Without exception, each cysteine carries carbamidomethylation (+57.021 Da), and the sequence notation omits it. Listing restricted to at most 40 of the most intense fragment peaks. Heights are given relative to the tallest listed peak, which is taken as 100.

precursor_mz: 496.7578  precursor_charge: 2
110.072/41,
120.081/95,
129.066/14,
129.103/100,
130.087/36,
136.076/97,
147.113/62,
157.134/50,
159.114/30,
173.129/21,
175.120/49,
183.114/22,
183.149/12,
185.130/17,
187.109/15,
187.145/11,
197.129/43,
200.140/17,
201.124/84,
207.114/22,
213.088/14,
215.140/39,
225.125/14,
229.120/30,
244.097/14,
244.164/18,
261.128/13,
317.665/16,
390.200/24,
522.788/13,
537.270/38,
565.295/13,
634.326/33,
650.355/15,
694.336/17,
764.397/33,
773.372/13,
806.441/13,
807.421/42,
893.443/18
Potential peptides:
  VENLFNEK [confident]
Mods: none
Elemental formula: C44H69N11O15
Monoisotopic mass: 991.4975 Da
Matched intensity: 42%
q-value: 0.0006
Protein: General transcription factor II-I (GTF2I, P78347)
Location: 737-744
Neutral mass: 991.501 Da
Residues whose order the peaks leave open: N6-E7
Ions assigned: imm. F = 120.08 | y1-H2O = 129.10 | y1-NH3 = 130.09 | y1 = 147.11 | a2 = 201.12 | b2 = 229.12 | y3 = 390.20 | y4 = 537.27 | y5 = 650.36 | y6 = 764.40 | y7 = 893.44

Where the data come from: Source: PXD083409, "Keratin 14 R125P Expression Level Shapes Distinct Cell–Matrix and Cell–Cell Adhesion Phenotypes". Derived from Homo sapiens. Sample details: material: integrin adhesion complexes from keratinocytes; time: 72 h culture; extract: DTBP-crosslinked integrin adhesion complex isolation, in-gel trypsin digestion. Proteins were digested with trypsin. Run on Q Exactive HF.